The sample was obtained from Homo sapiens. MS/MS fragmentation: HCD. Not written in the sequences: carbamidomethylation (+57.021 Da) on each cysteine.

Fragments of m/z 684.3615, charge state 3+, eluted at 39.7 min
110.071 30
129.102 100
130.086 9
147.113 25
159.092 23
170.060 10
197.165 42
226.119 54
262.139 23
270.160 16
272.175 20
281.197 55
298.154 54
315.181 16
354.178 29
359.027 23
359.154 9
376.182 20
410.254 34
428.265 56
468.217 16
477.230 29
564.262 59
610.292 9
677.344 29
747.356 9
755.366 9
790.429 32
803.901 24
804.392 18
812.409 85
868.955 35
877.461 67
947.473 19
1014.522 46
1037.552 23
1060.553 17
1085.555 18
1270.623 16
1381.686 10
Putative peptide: KWLPQQNAAHSLLSTNDK
Confidence: 0.99
PTMs: none
Elemental formula: C90H143N27O28
Calculated monoisotopic mass: 2050.0596 Da
Precursor mass error: +1.5 ppm
Protein: Serine/threonine-protein phosphatase 2A 55 kDa regulatory subunit B gamma isoform (PPP2R2C, Q9Y2T4)
Marked peaks: 147.113 -> y1 +K, 262.139 -> y2 +D, 376.182 -> y3 +N, 477.230 -> y4 +T, 564.262 -> y5 +S, 677.344 -> y6 +L, 790.429 -> y7 +L, 877.461 -> y8 +S, 1014.522 -> y9 +H, 1085.555 -> y10 +A, 1270.623 -> y12 +NA, 812.409 -> y15 2+ +PQQ, 868.955 -> y16 2+ +L, 315.181 -> b2 +KW, 428.265 -> b3 +L, 1037.552 -> b9, 129.102 -> y1-H2O, 130.086 -> y1-NH3, 359.154 -> y3-NH3, 755.366 -> y14-NH3 2+, 803.901 -> y15-NH3 2+, 298.154 -> b2-NH3, 410.254 -> b3-H2O, 226.119 -> int. PQ, 354.178 -> int. PQQ, 468.217 -> int. PQQN, 610.292 -> int. PQQNAA, 110.071 -> immonium H, 159.092 -> immonium W